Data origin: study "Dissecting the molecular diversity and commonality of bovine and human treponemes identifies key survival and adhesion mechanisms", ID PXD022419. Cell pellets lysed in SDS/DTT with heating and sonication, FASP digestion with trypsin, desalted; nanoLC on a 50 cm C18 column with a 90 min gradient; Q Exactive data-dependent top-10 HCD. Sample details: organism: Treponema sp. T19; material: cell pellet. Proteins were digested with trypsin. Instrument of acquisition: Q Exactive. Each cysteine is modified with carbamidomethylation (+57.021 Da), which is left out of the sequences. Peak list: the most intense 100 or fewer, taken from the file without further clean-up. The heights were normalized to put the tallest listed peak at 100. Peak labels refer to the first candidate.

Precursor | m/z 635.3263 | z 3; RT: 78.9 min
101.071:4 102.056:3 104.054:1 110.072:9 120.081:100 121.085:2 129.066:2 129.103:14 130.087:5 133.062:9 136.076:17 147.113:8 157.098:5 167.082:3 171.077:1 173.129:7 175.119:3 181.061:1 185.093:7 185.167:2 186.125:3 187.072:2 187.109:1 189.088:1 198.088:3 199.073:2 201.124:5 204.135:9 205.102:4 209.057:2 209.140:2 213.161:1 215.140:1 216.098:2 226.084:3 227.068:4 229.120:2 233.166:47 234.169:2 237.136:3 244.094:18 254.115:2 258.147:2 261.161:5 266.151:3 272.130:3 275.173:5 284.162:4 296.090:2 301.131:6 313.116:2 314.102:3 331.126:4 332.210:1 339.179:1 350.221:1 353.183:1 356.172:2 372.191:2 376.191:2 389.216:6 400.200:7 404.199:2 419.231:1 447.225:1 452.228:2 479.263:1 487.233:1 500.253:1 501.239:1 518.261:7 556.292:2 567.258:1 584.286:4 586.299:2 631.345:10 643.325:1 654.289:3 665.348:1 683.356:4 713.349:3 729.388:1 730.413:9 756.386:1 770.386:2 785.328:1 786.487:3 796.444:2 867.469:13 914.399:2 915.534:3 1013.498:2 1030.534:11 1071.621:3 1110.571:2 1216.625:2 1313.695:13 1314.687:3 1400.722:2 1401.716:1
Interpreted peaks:
147.113 y(1)
204.135 y(2)
275.173 y(3)
389.216 y(4)
518.261 y(5)
631.345 y(6)
730.413 y(7)
867.469 y(8)
1030.534 y(9)
1216.625 y(11)
1313.695 y(12)
1400.722 y(13)
586.299 y(16)^3
261.161 b(2)
376.191 b(3)
129.103 y(1)-H2O
130.087 y(1)-NH3
186.125 y(2)-H2O
187.109 y(2)-NH3
258.147 y(3)-NH3
372.191 y(4)-NH3
500.253 y(5)-H2O
501.239 y(5)-NH3
1013.498 y(9)-NH3
756.386 y(14)-NH3^2
233.166 a(2)
129.066 int AG
157.098 int SP-CO
167.082 int SP-H2O
185.093 int SP
185.167 int VI-CO
198.088 int QS-H2O
201.124 int ID-CO
209.140 int HV-CO
213.161 int VI
216.098 int QS
229.120 int ID
237.136 int HV
244.094 int DQ
266.151 int PSV-H2O
284.162 int PSV
301.131 int YH
313.116 int DQS-H2O
331.126 int DQS
350.221 int HVI
400.200 int VYH
447.225 int PSVY
479.263 int HVIE
487.233 int SVYH
584.286 int PSVYH
683.356 int PSVYHV
101.071 immonium Q
102.056 immonium E
110.072 immonium H
120.081 immonium F
136.076 immonium Y
121.085 immonium F iso1
234.169 a(2) iso1
1314.687 y(12) iso1
1401.716 y(13) iso1
Peptide: FIDQSPSVYHVIENAGK
Chance of being right: 99%
Modified residues: none | Molecular formula: C86H130N22O27 | Mass error: +5.0 ppm | Share of listed intensity explained: 82% | Neutral mass: 1902.957 Da
Probable second peptide in the scan: FHAALTYGEEMSDYNR, charge 3, m/z 635.28; its peaks: y(1) 175.119, b(3) 356.172, y(3) 452.228, y(4) 567.258, y(5) 654.289, y(6) 785.328